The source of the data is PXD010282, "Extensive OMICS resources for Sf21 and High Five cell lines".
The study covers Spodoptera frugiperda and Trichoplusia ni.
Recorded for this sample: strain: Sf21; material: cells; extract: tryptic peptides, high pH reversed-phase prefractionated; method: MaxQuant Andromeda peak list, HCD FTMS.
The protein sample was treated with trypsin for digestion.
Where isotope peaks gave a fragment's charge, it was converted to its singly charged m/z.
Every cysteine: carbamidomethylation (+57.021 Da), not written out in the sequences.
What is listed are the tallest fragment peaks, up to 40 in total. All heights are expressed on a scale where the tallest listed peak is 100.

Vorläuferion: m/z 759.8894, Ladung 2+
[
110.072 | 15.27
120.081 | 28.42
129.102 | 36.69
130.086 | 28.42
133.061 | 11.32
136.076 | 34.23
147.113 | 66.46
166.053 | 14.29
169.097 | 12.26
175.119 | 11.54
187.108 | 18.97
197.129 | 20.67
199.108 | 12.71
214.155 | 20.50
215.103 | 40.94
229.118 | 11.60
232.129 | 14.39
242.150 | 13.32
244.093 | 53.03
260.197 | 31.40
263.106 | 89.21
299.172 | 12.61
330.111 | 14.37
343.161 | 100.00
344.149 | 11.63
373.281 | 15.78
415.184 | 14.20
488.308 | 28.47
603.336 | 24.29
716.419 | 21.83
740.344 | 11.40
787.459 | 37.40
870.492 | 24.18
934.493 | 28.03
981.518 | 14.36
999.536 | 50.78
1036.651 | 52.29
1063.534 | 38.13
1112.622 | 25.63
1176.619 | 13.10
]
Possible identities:
* VDQIEM[+15.9949]ALDDIIK, probability 99%
Monoisotopic mass: 1517.7647 Da | Cleavages seen: 11 of 12 | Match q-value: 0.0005 | Stretches of unproven order: V1-D2
Peak identities:
- b3, 343.161
- y1, 147.113
- int DQ, 244.093
- y9-CH4SO, 999.536
- b2, 215.103
- y9, 1063.534
- y7, 787.459
- y1-H2O, 129.102
- y2, 260.197
- y4, 488.308
- y1-NH3, 130.086
- y8, 934.493
- y10-CH4SO, 1112.622
- y5, 603.336
- y8-CH4SO, 870.492
- y6, 716.419
- int QI-CO, 214.155
- a2, 187.108
- y3, 373.281
- int ALDD, 415.184
- int QI, 242.150
- y10, 1176.619
- int LD, 229.118